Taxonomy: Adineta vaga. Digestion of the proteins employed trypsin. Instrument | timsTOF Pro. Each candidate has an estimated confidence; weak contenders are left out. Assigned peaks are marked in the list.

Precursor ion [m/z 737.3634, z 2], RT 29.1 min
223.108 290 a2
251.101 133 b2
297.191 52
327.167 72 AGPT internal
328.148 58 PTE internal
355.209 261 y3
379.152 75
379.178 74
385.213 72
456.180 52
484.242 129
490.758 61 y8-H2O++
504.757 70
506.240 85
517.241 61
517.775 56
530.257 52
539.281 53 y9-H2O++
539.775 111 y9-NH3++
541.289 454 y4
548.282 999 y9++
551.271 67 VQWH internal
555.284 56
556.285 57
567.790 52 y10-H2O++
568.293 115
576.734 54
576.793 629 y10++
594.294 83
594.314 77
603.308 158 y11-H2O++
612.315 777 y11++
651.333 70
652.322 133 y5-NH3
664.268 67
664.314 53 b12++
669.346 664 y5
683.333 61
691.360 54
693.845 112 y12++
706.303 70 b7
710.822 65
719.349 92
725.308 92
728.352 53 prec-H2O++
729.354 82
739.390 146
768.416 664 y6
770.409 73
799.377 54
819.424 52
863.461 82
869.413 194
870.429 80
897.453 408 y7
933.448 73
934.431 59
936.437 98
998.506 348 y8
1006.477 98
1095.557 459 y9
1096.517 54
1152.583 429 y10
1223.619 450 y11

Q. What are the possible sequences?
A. SYAGPTEVQWHAK, probability 99%

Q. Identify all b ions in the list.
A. b2, b7 and b12.

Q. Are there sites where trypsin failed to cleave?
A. The peptide contains none.

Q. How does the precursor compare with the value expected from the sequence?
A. The theoretical m/z is 737.3597, which gives an error of +5.0 ppm.

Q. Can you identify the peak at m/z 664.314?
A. The annotation at m/z 664.314 is b12++, which stands for the first 12 residues (SYAGPTEVQWHA), charge 2+.